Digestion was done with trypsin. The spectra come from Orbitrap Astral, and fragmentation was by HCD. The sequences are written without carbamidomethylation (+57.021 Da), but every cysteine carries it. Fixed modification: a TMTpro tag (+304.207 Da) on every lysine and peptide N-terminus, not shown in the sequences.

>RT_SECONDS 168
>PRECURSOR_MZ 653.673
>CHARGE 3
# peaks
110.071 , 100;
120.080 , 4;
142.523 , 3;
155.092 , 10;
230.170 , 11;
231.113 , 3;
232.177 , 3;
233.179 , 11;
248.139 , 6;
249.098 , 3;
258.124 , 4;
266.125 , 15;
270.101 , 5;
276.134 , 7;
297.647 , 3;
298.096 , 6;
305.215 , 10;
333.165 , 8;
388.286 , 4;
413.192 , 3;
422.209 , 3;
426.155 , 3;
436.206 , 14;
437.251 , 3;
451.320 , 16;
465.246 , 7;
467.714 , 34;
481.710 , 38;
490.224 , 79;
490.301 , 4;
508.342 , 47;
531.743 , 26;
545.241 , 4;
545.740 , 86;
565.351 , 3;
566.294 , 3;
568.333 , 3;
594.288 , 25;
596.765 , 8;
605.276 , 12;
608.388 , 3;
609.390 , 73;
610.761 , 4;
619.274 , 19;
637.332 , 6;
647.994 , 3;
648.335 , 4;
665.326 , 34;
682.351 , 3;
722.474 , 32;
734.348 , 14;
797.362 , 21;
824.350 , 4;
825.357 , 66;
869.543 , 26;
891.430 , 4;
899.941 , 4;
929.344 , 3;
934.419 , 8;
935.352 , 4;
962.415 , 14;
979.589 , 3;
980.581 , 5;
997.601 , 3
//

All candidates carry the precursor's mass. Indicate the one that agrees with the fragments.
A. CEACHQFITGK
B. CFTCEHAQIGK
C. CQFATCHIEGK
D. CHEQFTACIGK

Answer: A

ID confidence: very strong, 99%
Identified fragments:
  110.071 imm H
  120.080 imm F
  248.139 internal QF-CO
  266.125 internal HQ
  270.101 internal CH-CO
  276.134 internal QF
  298.096 internal CH
  305.215 intact tag
  413.192 internal HQF
  426.155 internal CHQ
  437.251 a1
  451.320 y1
  465.246 b1
  481.710 b5++
  490.301 y6-H2O++
  508.342 y2
  545.740 b6++
  566.294 a2
  594.288 b2
  609.390 y3
  610.761 b7-NH3++
  619.274 b7++
  637.332 a3
  647.994 parent-NH3+++
  665.326 b3
  722.474 y4
  797.362 a4
  825.357 b4
  869.543 y5
  934.419 a5
  962.415 b5
  979.589 y6-H2O
  980.581 y6-NH3
  997.601 y6